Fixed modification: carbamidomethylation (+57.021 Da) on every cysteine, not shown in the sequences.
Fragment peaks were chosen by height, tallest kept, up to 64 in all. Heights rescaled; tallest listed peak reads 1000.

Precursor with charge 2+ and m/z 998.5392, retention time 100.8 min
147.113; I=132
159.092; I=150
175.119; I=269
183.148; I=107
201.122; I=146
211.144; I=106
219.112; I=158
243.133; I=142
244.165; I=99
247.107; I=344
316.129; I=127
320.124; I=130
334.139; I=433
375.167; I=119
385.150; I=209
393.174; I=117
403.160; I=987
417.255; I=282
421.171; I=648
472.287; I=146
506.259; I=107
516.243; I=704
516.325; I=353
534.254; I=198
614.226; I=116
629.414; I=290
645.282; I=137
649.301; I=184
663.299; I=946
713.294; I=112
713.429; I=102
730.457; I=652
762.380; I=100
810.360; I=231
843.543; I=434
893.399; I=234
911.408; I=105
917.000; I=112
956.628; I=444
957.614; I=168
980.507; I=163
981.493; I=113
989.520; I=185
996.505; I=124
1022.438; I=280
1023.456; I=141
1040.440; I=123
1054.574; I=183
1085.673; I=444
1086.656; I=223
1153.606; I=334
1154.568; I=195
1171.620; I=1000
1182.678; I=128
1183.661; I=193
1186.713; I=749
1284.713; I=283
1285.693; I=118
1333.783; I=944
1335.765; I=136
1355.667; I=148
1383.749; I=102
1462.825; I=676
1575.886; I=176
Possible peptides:
1. [+26.0157]-YGSSLEFTELLTLVNRK: high, 90%
PTMs: an acetaldehyde adduct on the N-terminus
Precursor error: -1.9 ppm
Share of listed intensity explained: 68%
Precursor neutral mass: 1995.064 Da
Labelled peaks: 147.113 y1 | 417.255 y3 | 516.325 y4 | 629.414 y5 | 730.457 y6 | 843.543 y7 | 956.628 y8 | 1085.673 y9 | 1186.713 y10 | 1333.783 y11 | 1462.825 y12 | 1575.886 y13 | 247.107 b2 | 334.139 b3 | 421.171 b4 | 534.254 b5 | 663.299 b6 | 810.360 b7 | 911.408 b8 | 1040.440 b9 | 713.429 y6-NH3 | 316.129 b3-H2O | 403.160 b4-H2O | 516.243 b5-H2O | 645.282 b6-H2O | 893.399 b8-H2O | 1022.438 b9-H2O | 219.112 a2 | 393.174 a4 | 506.259 a5 | 989.520 parent-H2O^2+ | 201.122 int SL | 243.133 int LE

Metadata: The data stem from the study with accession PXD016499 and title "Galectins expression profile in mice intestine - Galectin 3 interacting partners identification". Material from Mus musculus was analysed. The sample: strain: C57BL/6; material: jejunum enterocytes. Proteins were digested with trypsin. Which fragmentation method? HCD.